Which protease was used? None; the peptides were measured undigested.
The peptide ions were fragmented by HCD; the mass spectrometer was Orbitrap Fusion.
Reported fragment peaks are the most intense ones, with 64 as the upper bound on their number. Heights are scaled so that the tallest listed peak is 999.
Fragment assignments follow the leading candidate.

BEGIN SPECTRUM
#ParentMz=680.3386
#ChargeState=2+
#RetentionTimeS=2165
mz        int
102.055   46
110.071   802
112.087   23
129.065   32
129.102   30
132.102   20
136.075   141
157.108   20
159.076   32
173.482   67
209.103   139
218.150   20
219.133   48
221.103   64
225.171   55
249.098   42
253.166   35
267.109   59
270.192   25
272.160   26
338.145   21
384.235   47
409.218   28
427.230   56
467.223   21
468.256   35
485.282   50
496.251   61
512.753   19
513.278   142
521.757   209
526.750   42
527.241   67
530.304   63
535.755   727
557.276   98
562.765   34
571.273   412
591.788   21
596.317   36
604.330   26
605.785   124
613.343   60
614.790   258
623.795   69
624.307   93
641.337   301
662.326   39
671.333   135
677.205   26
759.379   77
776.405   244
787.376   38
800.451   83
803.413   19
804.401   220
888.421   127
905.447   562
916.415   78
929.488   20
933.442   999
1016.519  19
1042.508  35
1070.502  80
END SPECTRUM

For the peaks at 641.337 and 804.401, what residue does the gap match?
Delta = 163.064; match: tyrosine (Y) (residue mass 163.063).

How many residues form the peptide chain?
11 residues.

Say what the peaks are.
132.102 is y1 +I | 219.133 is y2 +S | 427.230 is y4 +HA | 270.192 is b2 +RL | 384.235 is b3 +N | 513.278 is b4 +E | 641.337 is b5 +Q | 804.401 is b6 +Y | 933.442 is b7 +E | 467.223 is b7^2 | 1070.502 is b8 +H | 535.755 is b8^2 | 571.273 is b9^2 +A | 614.790 is b10^2 +S | 272.160 is y3-H2O | 409.218 is y4-H2O | 253.166 is b2-NH3 | 496.251 is b4-NH3 | 624.307 is b5-NH3 | 787.376 is b6-NH3 | 916.415 is b7-NH3 | 526.750 is b8-H2O^2 | 527.241 is b8-NH3^2 | 562.765 is b9-NH3^2 | 605.785 is b10-H2O^2 | 485.282 is a4 | 613.343 is a5 | 776.405 is a6 | 905.447 is a7 | 1042.508 is a8 | 671.333 is parent-H2O^2 | 159.076 is internal AS | 209.103 is internal HA | 249.098 is internal EH-H2O | 267.109 is internal EH | 338.145 is internal EHA | 102.055 is immonium E | 110.071 is immonium H | 112.087 is immonium R-NH3 | 136.075 is immonium Y

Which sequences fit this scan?
RLNEQYEHASI
How sure: almost certain, 99%